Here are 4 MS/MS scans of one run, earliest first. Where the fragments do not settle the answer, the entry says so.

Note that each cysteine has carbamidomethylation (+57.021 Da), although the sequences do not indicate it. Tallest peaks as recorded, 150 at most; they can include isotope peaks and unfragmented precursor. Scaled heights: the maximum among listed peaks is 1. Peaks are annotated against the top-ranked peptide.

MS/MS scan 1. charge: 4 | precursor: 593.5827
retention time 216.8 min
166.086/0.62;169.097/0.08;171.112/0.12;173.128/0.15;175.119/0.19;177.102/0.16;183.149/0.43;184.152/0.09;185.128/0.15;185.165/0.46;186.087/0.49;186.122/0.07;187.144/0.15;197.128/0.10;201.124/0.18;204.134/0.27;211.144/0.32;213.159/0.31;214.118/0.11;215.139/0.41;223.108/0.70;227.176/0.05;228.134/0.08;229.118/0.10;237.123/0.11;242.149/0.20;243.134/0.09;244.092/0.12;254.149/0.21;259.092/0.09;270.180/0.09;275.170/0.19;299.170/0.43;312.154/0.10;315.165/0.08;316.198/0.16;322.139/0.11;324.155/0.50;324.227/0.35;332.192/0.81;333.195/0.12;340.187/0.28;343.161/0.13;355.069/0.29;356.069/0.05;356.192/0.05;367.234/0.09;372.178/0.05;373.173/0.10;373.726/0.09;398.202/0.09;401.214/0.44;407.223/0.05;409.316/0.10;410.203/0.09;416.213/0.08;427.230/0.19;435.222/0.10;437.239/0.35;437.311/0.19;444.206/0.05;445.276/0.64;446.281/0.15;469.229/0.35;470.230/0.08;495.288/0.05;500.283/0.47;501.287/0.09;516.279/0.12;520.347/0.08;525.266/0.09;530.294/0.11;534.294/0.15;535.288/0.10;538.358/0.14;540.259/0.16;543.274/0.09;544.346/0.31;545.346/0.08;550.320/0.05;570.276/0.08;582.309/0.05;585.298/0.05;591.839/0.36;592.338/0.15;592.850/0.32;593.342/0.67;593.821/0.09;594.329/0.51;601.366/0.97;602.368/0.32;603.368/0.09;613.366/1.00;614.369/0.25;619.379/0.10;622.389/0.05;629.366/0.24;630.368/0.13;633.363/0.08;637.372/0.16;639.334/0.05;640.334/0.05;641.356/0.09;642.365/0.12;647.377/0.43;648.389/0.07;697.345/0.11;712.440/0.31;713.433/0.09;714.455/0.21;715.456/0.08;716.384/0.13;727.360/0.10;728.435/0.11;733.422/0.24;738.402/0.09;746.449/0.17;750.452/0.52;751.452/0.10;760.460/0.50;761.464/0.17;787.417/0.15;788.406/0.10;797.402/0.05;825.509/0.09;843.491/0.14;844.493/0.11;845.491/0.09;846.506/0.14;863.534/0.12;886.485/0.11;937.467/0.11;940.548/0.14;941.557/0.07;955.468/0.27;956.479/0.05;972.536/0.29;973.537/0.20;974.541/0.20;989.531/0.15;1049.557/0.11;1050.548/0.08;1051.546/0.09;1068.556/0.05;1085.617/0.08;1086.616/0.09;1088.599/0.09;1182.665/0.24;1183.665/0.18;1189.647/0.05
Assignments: no assignments
Proposed peptide: not identified

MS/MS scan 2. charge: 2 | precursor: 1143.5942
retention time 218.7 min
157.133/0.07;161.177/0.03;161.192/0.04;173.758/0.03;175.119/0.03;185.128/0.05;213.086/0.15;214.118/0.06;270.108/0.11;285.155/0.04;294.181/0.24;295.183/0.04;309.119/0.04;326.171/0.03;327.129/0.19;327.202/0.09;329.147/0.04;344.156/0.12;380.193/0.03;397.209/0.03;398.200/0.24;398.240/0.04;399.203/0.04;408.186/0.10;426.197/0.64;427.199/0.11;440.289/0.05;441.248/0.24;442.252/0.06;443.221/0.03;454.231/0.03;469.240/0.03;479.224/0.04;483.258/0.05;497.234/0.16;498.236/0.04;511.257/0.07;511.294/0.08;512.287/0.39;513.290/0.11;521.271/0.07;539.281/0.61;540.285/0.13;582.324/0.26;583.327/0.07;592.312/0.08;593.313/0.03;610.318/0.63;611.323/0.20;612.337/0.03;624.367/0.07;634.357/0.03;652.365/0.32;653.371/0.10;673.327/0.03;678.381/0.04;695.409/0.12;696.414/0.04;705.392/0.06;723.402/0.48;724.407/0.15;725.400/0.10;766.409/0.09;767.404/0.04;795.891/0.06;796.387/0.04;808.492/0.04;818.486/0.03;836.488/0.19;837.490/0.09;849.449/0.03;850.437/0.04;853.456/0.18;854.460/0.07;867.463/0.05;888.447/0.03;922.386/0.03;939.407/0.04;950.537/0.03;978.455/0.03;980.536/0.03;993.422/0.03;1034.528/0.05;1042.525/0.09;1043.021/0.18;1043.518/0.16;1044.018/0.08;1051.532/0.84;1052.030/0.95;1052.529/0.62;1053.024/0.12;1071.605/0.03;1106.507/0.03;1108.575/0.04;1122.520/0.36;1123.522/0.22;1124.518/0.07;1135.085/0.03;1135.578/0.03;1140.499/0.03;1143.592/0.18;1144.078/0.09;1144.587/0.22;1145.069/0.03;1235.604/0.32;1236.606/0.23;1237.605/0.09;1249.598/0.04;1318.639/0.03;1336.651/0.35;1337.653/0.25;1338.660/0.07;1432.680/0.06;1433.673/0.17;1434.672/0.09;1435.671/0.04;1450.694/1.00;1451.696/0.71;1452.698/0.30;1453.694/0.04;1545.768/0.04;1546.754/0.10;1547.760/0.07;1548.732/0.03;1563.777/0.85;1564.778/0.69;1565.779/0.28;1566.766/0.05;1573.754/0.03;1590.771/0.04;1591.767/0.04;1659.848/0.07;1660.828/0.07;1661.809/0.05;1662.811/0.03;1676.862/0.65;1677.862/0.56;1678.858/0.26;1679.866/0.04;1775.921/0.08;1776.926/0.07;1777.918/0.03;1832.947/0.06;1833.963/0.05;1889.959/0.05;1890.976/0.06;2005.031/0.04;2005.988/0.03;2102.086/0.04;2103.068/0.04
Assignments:
- a2, 157.133
- b2, 185.128
- internal-PD, 213.086
- internal-NV, 214.118
- internal-PDG, 270.108
- internal-NVA, 285.155
- y2, 294.181
- y2 M+1, 295.183
- internal-LPD, 326.171
- internal-PDGG, 327.129
- internal-GGVI, 327.202
- internal-DGGV, 329.147
- b4, 397.209
- internal-NTLN(-17.03), 426.197
- internal-NTLN(-17.03) M+1, 427.199
- internal-VIIN, 440.289
- y3, 441.248
- y3 M+1, 442.252
- b5, 454.231
- y4, 512.287
- y4 M+1, 513.290
- internal-PDGGVI, 539.281
- internal-PDGGVI M+1, 540.285
- a7, 582.324
- a7 M+1, 583.327
- b7-18, 592.312
- b7-18 M+1, 593.313
- b7, 610.318
- b7 M+1, 611.323
- a8, 695.409
- a8 M+1, 696.414
- b8-18, 705.392
- b8, 723.402
- b8 M+1, 724.407
- y6, 725.400
- a9, 808.492
- b9, 836.488
- b9 M+1, 837.490
- y7, 853.456
- y7 M+1, 854.460
- b10, 950.537
- y20-18^2, 1042.525
- y20-17^2, 1043.021
- y20-17^2 M+1, 1043.518
- y20-17^2 M+2, 1044.018
- y20^2, 1051.532
- y20^2 M+1, 1052.030
- y20^2 M+2, 1052.529
- y20^2 M+3, 1053.024
- y10, 1122.520
- y10 M+1, 1123.522
- y10 M+2, 1124.518
- precursor^2, 1143.592
- y11, 1235.604
- y11 M+1, 1236.606
- y11 M+2, 1237.605
- y12-18, 1318.639
- y12, 1336.651
- y12 M+1, 1337.653
- y12 M+2, 1338.660
- y13-18, 1432.680
- y13-17, 1433.673
- y13-17 M+1, 1434.672
- y13-17 M+2, 1435.671
- y13, 1450.694
- y13 M+1, 1451.696
- y13 M+2, 1452.698
- y13 M+3, 1453.694
- y14-18, 1545.768
- y14-17, 1546.754
- y14-17 M+1, 1547.760
- y14, 1563.777
- y14 M+1, 1564.778
- y14 M+2, 1565.779
- y15-17, 1659.848
- y15, 1676.862
- y15 M+1, 1677.862
- y15 M+2, 1678.858
- y15 M+3, 1679.866
- y16, 1775.921
- y16 M+1, 1776.926
- y16 M+2, 1777.918
- y17, 1832.947
- y17 M+1, 1833.963
- y18, 1889.959
- y18 M+1, 1890.976
Proposed peptide: ALPDGGVIINTLN(-17.03)GDQNVAFFK 70%; or another sequence or form 30%

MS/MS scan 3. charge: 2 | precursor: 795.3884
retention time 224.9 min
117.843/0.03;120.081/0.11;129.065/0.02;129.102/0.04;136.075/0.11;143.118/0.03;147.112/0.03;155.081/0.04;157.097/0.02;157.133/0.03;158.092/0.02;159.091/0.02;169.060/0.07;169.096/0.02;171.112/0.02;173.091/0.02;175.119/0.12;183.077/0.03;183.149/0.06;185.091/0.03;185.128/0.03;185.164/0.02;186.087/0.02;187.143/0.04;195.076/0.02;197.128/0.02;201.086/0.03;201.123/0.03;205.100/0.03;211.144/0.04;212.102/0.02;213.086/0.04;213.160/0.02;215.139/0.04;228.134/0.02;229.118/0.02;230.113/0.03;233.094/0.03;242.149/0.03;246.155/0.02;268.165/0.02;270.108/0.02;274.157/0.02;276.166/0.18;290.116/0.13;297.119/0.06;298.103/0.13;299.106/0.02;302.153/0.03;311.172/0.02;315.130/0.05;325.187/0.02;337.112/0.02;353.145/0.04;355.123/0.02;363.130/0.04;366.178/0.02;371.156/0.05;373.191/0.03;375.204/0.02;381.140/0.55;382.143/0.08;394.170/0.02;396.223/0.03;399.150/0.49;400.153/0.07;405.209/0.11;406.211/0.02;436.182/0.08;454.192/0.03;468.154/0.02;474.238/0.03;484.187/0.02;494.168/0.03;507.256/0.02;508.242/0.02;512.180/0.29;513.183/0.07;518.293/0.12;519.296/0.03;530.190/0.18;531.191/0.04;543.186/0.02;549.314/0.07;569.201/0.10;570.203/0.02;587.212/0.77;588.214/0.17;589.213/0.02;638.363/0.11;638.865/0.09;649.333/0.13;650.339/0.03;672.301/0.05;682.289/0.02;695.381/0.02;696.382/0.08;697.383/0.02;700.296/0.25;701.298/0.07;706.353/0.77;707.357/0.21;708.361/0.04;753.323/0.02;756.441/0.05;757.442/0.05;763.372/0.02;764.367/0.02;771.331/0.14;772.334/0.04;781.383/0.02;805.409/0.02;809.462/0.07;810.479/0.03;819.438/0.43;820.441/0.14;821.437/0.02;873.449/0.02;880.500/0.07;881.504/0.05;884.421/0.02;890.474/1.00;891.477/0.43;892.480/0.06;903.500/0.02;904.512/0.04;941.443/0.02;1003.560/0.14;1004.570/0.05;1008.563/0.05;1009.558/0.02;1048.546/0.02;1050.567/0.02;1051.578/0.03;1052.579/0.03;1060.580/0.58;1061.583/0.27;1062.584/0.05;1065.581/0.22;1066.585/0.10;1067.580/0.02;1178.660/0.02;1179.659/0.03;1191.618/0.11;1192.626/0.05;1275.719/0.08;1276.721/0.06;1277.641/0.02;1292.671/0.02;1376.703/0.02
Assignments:
- internal-GI-28, 143.118
- internal-IA-28, 157.133
- y1-17, 158.092
- b2, 169.060
- internal-GI, 171.112
- y1, 175.119
- internal-IA, 185.128
- internal-TM-28, 205.100
- internal-TM, 233.094
- internal-GIA, 242.149
- a3, 270.108
- y2, 276.166
- internal-TMG, 290.116
- b3, 298.103
- b3 M+1, 299.106
- internal-MGI, 302.153
- a4, 371.156
- internal-MGIA, 373.191
- b4-18, 381.140
- b4-18 M+1, 382.143
- b4, 399.150
- b4 M+1, 400.153
- y3, 405.209
- y3 M+1, 406.211
- b5-18, 512.180
- b5-18 M+1, 513.183
- y4, 518.293
- y4 M+1, 519.296
- b5, 530.190
- b5 M+1, 531.191
- b6-18, 569.201
- b6-18 M+1, 570.203
- b6, 587.212
- b6 M+1, 588.214
- b6 M+2, 589.213
- y5, 649.333
- y5 M+1, 650.339
- a7, 672.301
- b7-18, 682.289
- b7, 700.296
- b7 M+1, 701.298
- y6, 706.353
- y6 M+1, 707.357
- y6 M+2, 708.361
- b8-18, 753.323
- b8, 771.331
- b8 M+1, 772.334
- y7, 819.438
- y7 M+1, 820.441
- y7 M+2, 821.437
- y8-17, 873.449
- b9, 884.421
- y8, 890.474
- y8 M+1, 891.477
- y8 M+2, 892.480
- b10, 941.443
- y9, 1003.560
- y9 M+1, 1004.570
- y10, 1060.580
- y10 M+1, 1061.583
- y10 M+2, 1062.584
- y11, 1191.618
- y11 M+1, 1192.626
- y12, 1292.671
Proposed peptide: AN(-17.03)ETMGIALGMIETR 70%; or another sequence or form 30%

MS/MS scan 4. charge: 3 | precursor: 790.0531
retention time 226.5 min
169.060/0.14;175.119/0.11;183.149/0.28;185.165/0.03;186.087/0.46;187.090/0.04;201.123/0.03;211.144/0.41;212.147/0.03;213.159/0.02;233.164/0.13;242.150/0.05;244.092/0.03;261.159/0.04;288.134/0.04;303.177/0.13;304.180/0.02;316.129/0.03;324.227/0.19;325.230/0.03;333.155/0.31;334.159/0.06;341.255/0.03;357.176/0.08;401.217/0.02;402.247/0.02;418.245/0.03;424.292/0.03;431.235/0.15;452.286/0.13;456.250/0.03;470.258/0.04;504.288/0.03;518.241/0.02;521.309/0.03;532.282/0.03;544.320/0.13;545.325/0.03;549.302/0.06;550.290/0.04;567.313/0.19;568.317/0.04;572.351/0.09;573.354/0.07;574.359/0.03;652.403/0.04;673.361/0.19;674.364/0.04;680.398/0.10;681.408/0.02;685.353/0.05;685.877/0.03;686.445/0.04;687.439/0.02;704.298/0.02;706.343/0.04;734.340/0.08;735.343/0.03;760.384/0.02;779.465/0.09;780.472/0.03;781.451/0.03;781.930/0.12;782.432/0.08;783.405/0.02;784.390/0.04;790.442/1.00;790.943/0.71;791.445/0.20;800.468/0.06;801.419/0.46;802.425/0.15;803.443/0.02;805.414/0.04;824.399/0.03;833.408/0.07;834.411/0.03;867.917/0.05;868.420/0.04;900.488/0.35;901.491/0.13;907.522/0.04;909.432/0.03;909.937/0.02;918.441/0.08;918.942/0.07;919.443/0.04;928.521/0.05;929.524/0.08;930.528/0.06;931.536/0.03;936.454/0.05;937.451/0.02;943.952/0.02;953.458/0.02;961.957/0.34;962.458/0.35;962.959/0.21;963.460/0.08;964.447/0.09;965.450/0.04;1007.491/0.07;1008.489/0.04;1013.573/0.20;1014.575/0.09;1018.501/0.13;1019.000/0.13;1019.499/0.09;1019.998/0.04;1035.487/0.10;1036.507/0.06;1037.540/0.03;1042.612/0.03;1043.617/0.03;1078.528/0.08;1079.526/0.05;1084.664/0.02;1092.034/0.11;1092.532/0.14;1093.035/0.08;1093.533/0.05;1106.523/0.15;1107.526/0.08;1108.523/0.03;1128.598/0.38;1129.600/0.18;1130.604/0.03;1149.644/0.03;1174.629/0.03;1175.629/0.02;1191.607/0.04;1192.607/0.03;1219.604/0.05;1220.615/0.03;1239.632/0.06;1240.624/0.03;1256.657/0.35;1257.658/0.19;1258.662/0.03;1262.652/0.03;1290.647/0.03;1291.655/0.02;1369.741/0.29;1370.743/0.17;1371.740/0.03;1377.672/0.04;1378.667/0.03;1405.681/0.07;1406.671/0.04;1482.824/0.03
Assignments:
- b2-17, 169.060
- y1, 175.119
- b2, 186.087
- b2 M+1, 187.090
- b3-17, 316.129
- b3, 333.155
- b3 M+1, 334.159
- y4, 532.282
- y6, 734.340
- y6 M+1, 735.343
- y15^2, 824.399
- y7, 833.408
- y7 M+1, 834.411
- y16^2, 867.917
- y16^2 M+1, 868.420
- y17-18^2, 909.432
- y17-18^2 M+1, 909.937
- y17^2, 918.441
- y17^2 M+1, 918.942
- y17^2 M+2, 919.443
- y18^2, 961.957
- y18^2 M+1, 962.458
- y18^2 M+2, 962.959
- y18^2 M+3, 963.460
- y8, 964.447
- y8 M+1, 965.450
- y19^2, 1018.501
- y19^2 M+1, 1019.000
- y19^2 M+2, 1019.499
- y19^2 M+3, 1019.998
- y9, 1035.487
- y20^2, 1092.034
- y20^2 M+1, 1092.532
- y20^2 M+2, 1093.035
- y20^2 M+3, 1093.533
- y10, 1106.523
- y10 M+1, 1107.526
- y10 M+2, 1108.523
- y11, 1219.604
- y11 M+1, 1220.615
- y12, 1290.647
- y12 M+1, 1291.655
- y13, 1405.681
Proposed peptide: GQFISTSEIDALAAMVSDS(+27.99)NKR 45%; or GQFISTSEIDALAAMVS(+27.99)DSNKR 40%; or another sequence or form 15%
Same sequence; the site is what is uncertain.

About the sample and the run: Proteins extracted in 2% SDC with sonication, reduced, alkylated and digested twice with trypsin, desalted on C18 tips; label-free reverse-phase nanoLC (180 min gradient) on a Q Exactive Plus, positive mode, top-10 HCD. The peptides result from digestion with trypsin. MS/MS fragmentation: HCD.